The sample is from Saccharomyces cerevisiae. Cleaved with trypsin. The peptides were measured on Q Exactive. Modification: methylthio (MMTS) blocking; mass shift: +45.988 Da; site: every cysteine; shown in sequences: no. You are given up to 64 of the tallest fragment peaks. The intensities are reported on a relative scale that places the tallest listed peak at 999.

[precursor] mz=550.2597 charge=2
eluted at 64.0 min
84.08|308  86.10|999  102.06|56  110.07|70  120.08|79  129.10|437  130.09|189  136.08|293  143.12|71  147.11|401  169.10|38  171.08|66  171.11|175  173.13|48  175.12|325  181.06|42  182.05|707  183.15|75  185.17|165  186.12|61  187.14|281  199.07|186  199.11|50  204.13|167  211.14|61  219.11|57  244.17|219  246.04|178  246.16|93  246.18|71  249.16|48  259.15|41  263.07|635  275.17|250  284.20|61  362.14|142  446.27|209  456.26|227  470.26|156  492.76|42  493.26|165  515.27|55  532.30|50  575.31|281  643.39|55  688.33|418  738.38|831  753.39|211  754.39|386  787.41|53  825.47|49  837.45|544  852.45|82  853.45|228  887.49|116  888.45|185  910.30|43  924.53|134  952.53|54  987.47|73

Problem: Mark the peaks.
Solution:
175.12 y1 +R
446.27 y4 +SAL
575.31 y5 +E
738.38 y6 +Y
837.45 y7 +V
263.07 b2 +DM(ox)
362.14 b3 +V
199.07 b2-CH4SO
86.10 immonium L/I
102.06 immonium E
136.08 immonium Y

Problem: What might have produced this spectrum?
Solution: DM(ox)VYESALR (99%)

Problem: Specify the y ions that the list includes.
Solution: y1, y4, y5, y6 and y7.